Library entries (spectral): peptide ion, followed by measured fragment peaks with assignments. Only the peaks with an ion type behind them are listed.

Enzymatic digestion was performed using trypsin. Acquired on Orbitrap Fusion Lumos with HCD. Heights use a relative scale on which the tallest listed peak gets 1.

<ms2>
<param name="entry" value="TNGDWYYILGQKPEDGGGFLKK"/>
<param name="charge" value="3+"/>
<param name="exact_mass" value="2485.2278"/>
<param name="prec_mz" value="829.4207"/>
<m_z>120.081 129.103 136.076 147.113 159.092 199.072 216.098 275.208 327.134 371.120 680.866 706.426 737.407 793.949 875.483 957.012 1047.549 1175.645 1360.725 1473.810</m_z>
<RelativeIntensity>0.202 0.615 0.265 0.128 0.368 0.119 0.366 0.126 0.141 0.129 0.156 0.295 0.163 0.132 0.287 0.187 1.000 0.185 0.331 0.182</RelativeIntensity>
<ion>"Imm-F" "y1-H2O+" "Imm-Y" "y1+" "Imm-W" "b2-NH3+" "b2+" "y2+" "internal YY" "b4-NH3+" "y13++" "y7+" "y14++" "y15++" "y16++" "y17++" "y10+" "y11+" "y13+" "y14+"</ion>
</ms2>
Certainty: very high

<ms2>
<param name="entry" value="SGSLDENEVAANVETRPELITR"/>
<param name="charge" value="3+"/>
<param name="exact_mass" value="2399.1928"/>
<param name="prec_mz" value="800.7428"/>
<m_z>145.061 173.129 175.119 201.124 214.082 232.093 243.134 316.151 327.167 485.310 493.295 664.371 699.890 728.432 735.408 784.943 849.465 897.976 906.486 962.002 962.500 971.007 1020.011 1028.521 1085.062</m_z>
<RelativeIntensity>0.123 0.172 0.201 0.165 0.194 0.406 0.130 0.123 0.102 0.112 0.134 0.119 0.329 0.139 0.945 0.819 0.503 0.111 0.870 0.169 0.278 0.550 0.185 1.000 0.115</RelativeIntensity>
<ion>"b2+" "internal SL-CO" "y1+" "internal SL" "b3-H2O+" "b3+" "internal EL" "internal SLD" "b4-H2O+" "y4-NH3+" "y8++" "y11++" "y12++" "y6+" "y13++" "y14++" "y15++" "y16-NH3++" "y16++" "y17-H2O++" "y17-NH3++" "y17++" "y18-NH3++" "y18++" "y19++"</ion>
</ms2>
Certainty: very high

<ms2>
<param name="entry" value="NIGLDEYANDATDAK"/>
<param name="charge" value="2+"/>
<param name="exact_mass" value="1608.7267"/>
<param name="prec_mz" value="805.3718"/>
<m_z>129.103 136.076 143.118 147.113 171.113 200.140 211.108 218.150 228.135 230.078 245.077 268.130 285.156 286.140 288.119 301.115 333.178 408.141 415.184 434.225 464.178 505.263 620.290 717.308 734.333 788.352 968.434 1079.464 1097.475 1212.503 1325.585 1365.590 1382.609</m_z>
<RelativeIntensity>0.063 0.060 0.080 0.057 0.046 1.000 0.077 0.142 0.551 0.036 0.091 0.057 0.241 0.070 0.029 0.071 0.097 0.049 0.030 0.148 0.045 0.194 0.123 0.031 0.199 0.036 0.206 0.053 0.108 0.203 0.044 0.034 0.236</RelativeIntensity>
<ion>"y1-H2O+" "Imm-Y" "internal IG-CO" "y1+" "internal IG" "a2+" "b2-NH3+" "y2+" "b2+" "internal ND" "internal DE" "b3-NH3+" "b3+" "internal GLD" "internal DAT" "internal AND" "y3+" "internal DEY" "internal GLDE" "y4+" "internal YAND" "y5+" "y6+" "y7-NH3+" "y7+" "b7-NH3+" "y9+" "y10-H2O+" "y10+" "y11+" "y12+" "y13-NH3+" "y13+"</ion>
</ms2>
Certainty: very high